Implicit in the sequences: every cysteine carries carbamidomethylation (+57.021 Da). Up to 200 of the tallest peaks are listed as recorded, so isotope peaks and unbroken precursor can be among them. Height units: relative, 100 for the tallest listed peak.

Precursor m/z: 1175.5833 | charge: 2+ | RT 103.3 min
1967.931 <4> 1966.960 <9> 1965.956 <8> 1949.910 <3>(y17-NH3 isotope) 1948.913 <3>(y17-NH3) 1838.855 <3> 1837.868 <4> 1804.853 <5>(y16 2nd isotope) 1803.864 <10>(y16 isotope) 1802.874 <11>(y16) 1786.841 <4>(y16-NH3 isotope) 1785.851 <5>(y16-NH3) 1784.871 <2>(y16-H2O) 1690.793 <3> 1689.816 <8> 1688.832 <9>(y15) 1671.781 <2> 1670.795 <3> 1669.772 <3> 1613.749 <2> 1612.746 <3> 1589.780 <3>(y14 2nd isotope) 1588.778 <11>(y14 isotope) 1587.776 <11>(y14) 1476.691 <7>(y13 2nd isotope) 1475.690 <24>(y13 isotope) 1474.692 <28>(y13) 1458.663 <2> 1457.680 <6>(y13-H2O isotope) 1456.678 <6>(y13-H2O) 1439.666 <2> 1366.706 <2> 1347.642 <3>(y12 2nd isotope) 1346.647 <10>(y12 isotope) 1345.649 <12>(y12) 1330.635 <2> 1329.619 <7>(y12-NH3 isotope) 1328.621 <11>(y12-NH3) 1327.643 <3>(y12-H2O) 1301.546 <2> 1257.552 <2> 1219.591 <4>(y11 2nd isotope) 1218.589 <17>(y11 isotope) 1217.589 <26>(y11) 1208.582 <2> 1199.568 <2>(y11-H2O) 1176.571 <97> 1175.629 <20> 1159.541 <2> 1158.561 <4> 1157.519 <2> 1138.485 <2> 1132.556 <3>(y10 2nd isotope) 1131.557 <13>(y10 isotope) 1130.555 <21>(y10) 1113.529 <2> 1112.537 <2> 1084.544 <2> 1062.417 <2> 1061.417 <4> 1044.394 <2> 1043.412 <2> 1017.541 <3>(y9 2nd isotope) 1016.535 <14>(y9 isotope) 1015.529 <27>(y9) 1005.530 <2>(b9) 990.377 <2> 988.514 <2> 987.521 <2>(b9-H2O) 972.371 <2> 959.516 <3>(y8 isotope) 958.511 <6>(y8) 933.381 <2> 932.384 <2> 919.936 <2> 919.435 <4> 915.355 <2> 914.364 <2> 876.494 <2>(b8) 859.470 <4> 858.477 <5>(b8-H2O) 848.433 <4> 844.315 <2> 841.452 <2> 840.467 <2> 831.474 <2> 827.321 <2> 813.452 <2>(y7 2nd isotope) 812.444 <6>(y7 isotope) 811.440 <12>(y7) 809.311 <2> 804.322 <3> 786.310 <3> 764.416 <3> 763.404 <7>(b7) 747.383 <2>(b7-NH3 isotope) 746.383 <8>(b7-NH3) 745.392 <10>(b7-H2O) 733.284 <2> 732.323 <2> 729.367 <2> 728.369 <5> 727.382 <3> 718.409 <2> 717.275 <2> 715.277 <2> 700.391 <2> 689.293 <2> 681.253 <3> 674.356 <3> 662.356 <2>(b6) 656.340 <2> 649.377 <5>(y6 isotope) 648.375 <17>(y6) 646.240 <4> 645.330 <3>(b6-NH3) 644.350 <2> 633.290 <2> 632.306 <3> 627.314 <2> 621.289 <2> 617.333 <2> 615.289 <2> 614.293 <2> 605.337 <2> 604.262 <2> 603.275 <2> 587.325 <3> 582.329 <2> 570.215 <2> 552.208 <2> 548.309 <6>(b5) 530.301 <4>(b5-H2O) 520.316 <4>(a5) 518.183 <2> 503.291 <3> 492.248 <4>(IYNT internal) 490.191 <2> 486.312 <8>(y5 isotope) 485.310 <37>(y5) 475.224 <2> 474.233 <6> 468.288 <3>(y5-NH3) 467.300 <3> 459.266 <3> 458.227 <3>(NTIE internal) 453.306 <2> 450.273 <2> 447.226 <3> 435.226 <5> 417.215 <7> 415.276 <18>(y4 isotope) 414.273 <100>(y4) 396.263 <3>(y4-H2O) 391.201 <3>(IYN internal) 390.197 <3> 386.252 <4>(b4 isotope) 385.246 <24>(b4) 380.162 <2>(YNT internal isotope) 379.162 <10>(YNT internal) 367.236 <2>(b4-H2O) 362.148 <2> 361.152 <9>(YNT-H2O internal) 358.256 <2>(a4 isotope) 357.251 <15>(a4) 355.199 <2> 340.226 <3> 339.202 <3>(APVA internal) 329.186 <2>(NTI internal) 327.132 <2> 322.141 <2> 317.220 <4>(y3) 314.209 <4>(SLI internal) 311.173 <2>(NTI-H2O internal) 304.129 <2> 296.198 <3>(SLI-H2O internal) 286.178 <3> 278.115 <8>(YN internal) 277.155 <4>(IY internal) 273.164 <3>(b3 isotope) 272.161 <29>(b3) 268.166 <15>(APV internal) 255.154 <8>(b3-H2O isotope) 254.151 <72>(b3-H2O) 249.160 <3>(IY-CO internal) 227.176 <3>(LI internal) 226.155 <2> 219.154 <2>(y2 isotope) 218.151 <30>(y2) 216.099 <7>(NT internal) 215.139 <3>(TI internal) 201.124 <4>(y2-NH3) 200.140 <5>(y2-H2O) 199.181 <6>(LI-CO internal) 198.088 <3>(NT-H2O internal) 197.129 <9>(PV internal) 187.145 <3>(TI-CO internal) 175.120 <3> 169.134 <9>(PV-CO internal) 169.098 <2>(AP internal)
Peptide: ASLIYNTIEQSN[Deamidated]GFYYAPVAK
Assignment confidence: 99%
PTMs: deamidation on N12
Formula: C109H160N24O34
Error: -0.4 ppm
Share of listed intensity explained: 71%
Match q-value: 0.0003
Protein: Phosphoserine aminotransferase (692964, Q2F5M8)
Protein positions: 270-290
Species: Bombyx mori

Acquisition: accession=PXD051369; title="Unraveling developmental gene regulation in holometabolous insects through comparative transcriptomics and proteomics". Origin (species): Bombyx mori. Digested with trypsin. MS2 spectra: HCD, acquired on Orbitrap Exploris 480.